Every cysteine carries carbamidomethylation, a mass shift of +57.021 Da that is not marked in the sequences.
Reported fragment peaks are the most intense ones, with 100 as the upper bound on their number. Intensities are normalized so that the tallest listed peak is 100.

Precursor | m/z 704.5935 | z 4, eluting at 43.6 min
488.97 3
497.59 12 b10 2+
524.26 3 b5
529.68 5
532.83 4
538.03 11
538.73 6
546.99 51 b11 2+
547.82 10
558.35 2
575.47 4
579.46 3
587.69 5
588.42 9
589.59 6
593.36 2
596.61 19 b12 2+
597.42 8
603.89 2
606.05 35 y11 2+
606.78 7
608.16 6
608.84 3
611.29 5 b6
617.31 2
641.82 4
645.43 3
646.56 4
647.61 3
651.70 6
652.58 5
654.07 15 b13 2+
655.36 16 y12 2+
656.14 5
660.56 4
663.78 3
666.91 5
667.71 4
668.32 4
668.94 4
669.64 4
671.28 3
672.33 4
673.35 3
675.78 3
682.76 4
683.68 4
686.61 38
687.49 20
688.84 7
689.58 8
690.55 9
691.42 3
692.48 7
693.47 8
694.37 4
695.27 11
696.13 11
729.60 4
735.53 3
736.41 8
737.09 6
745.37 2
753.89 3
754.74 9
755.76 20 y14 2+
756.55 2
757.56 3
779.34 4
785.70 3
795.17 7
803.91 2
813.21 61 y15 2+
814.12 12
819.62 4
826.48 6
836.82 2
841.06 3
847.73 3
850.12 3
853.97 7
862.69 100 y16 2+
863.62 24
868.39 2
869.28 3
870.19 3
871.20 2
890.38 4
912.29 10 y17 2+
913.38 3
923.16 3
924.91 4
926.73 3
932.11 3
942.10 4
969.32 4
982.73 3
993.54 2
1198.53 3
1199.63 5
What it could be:
1. AAHDESPGNNVVDISVPPTTDGQRPNK (0.90)
Mods: none
Precursor mass error: -3.0 ppm
Bonds covered: 8 of 26
Organism: Mus musculus
Precursor neutral mass: 2814.345 Da
Order not shown by the fragments: A1-E5, P7-N10, I14-S15, P17-K27

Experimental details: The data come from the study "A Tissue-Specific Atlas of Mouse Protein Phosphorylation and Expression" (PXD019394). Sample from Mus musculus. Experimental condition: run type: fraction series; material: brain; extract: whole proteome, in-gel tryptic digest; fraction: 11. Digestion of the proteins employed trypsin. The spectra come from LTQ Orbitrap, and fragmentation was by CID. Low-resolution MS/MS; allow 0.5 m/z on fragment masses.